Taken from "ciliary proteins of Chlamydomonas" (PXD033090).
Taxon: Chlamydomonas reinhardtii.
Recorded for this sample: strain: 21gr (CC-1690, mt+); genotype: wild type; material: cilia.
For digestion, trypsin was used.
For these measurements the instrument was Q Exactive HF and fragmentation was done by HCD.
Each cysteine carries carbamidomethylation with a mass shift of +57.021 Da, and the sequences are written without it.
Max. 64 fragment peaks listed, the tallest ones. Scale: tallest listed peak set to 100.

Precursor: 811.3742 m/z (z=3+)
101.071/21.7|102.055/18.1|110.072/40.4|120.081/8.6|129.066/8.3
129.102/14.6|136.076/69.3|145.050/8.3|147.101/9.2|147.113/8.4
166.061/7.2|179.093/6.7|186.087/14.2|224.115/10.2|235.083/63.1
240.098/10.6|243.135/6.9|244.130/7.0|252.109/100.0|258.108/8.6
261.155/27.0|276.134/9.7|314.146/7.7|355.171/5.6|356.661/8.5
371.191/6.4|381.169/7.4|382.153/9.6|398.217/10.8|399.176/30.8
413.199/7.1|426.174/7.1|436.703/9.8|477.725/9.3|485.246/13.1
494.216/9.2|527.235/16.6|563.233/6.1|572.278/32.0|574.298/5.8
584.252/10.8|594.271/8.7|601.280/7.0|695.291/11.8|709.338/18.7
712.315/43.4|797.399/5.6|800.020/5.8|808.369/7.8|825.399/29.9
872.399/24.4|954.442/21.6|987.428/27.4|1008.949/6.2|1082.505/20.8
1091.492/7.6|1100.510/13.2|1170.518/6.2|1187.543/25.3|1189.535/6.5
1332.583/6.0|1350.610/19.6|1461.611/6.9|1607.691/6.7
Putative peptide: NHFQGQIEQYSIDYHSSHNK [99%]
Mods: none; Chemical formula: C106H150N32O35; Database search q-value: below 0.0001; Protein: Uncharacterized protein (CHLRE_12g531800v5, A8IVW2); Species: Chlamydomonas reinhardtii; Precursor neutral mass: 2431.101 Da; Order not fixed by the main ion series: N1-H2
Marked peaks:
252.11	b2
136.08	imm. Y
235.08	b2-NH3
712.32	b6
110.07	imm. H
572.28	y5
399.18	b3
825.40	b7
987.43	y8
261.16	y2
1187.54	y10
872.40	y7
101.07	imm. Q
954.44	b8
1082.51	b9
1350.61	y11
709.34	y6
102.06	imm. E
527.24	b4
129.10	y1-H2O
186.09	internal QG
1100.51	y9
485.25	y4
695.29	b6-NH3
398.22	y3
584.25	b5
240.10	internal EQ-H2O
224.12	a2
436.70	y7++
276.13	internal FQ
382.15	b3-NH3
477.73	b8++
494.22	y8++
594.27	y10++
258.11	internal EQ
120.08	imm. F
356.66	b6++
147.11	y1
808.37	b7-NH3
314.15	internal QGQ
381.17	b3-H2O
413.20	b7++
426.17	internal SSHN
244.13	y2-NH3
243.14	internal IE
1607.69	y13
371.19	internal QIE
1170.52	y10-NH3
1008.95	b17-H2O++
1332.58	b11
355.17	y6++
797.40	a7